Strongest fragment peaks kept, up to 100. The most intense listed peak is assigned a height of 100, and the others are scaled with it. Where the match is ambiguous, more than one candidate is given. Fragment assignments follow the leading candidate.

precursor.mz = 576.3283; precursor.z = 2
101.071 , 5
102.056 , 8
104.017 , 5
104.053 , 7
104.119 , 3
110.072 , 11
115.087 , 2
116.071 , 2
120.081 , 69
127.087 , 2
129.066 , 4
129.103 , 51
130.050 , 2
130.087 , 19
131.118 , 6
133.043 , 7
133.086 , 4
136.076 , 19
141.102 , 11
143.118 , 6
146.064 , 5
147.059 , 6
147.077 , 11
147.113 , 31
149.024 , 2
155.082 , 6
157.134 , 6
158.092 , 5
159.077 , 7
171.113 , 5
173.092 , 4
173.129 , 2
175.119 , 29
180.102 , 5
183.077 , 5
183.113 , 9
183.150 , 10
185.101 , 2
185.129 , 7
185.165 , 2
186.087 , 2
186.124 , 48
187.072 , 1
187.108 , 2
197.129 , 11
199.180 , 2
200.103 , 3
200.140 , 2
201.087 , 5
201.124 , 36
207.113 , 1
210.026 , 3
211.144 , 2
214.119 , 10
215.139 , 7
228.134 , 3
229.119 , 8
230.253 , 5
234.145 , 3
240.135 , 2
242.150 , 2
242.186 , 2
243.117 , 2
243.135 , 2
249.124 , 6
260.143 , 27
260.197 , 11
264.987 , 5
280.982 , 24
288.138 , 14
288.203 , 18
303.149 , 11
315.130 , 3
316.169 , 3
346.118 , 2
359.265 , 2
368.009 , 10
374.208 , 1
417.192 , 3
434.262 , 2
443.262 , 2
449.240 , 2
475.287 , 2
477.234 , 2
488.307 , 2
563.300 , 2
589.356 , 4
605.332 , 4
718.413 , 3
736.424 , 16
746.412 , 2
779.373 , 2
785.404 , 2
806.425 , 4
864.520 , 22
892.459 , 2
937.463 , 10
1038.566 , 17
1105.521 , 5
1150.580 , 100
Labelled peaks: 120.081 is F immonium, 129.103 is y1-H2O, 147.113 is y1, 260.143 is a2, 864.520 is y7, 130.087 is y1-NH3, 1038.566 is y8, 736.424 is y6, 288.138 is b2, 260.197 is y2, 102.056 is E immonium, 589.356 is y5, 718.413 is y6-H2O, 477.234 is internal FTEV, 359.265 is y3, 488.307 is y4, 242.186 is y2-H2O, 892.459 is b7, 563.300 is b4
Suggested sequence: IC[+71.0371]KFTEVLK
Posterior probability: 90%
Not ruled out: none close
Elemental formula: C53H90N12O14S | Calculated monoisotopic mass: 1150.6420 Da | Intensity explained: 33% | Bonds covered: 8 of 8

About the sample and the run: Taxon: Mus musculus. The enzyme used for digestion was trypsin. The peptides were measured on Q Exactive HF. Where isotope peaks gave a fragment's charge, it was converted to its singly charged m/z.